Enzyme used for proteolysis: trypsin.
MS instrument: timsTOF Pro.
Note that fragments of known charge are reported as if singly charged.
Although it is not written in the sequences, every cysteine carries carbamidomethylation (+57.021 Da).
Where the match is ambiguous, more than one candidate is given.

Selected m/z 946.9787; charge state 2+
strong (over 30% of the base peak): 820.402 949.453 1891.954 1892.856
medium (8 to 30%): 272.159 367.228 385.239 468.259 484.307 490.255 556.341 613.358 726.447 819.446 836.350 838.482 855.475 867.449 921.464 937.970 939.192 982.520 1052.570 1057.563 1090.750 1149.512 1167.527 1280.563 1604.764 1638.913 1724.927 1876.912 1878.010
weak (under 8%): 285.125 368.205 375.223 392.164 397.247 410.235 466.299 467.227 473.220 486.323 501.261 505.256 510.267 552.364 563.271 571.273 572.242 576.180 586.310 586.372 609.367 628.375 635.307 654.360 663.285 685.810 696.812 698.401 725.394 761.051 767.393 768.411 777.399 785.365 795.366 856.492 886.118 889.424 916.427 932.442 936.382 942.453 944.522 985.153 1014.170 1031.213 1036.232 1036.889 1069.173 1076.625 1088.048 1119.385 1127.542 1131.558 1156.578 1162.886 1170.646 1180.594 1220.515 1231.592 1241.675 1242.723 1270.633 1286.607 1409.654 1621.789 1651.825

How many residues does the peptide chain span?
17 residues long.

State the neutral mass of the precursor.
1891.943 Da, obtained as 2 × (m/z − 1.00728).

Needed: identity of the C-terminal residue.
Lysine [K].

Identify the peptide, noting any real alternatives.
GLTLVELW[Dioxidation]EGSSVDDIK [0.90]

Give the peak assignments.
y3 = 375.223, y4 = 490.255, y8 = 820.402, y9 = 949.453, y10 = 1167.527, y12 = 1409.654, y14 = 1621.789, b3 = 272.159, b4 = 385.239, b5 = 484.307, b6 = 613.358, b7 = 726.447, b8 = 944.522, y4-NH3 = 473.220, y10-H2O = 1149.512, y12-NH3²⁺ = 696.812, y14-NH3 = 1604.764, b4-H2O = 367.228, b5-H2O = 466.299, b12-H2O = 1286.607, prec-H2O²⁺ = 937.970

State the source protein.
Succinyl-CoA:3-ketoacid coenzyme A transferase 2A, mitochondrial (Oxct2a, Q9JJN4), residues 481 to 497; number of other genes with the same peptide: 1.